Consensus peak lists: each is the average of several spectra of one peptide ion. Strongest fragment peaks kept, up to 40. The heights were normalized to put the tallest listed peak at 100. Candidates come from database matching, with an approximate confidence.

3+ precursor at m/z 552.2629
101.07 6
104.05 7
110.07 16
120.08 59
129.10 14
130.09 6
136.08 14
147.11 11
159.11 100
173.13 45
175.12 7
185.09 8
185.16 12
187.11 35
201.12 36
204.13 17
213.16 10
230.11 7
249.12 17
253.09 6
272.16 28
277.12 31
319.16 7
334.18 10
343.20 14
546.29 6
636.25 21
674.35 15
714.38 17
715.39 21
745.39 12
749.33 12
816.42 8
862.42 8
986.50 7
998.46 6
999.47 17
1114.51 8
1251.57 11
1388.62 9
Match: TVAAM(+15.99)SDFAAGANIDGK
Probability: 0.99
Modifications: oxidation on M5
Molecular formula: C69H111N19O26S
Intensity explained: 46%
Protein: Proline--tRNA ligase (proS, P16659)
Residues: 352-368
Organism: Escherichia coli
Order not fixed by the main ion series: T1-V2, M5-F8, G11-A12, N13-I14
Fragment matches:
- y1, 147.11
- y2, 204.13
- y3, 319.16
- y5, 546.29
- y7, 674.35
- y8, 745.39
- y9, 816.42
- b2, 201.12
- b3, 272.16
- b4, 343.20
- y1-H2O, 129.10
- y1-NH3, 130.09
- y2-NH3, 187.11
- a2, 173.13
- imm. M, 104.05
- imm. F, 120.08

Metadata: The sample was taken from Escherichia coli. Peptides were fragmented with HCD.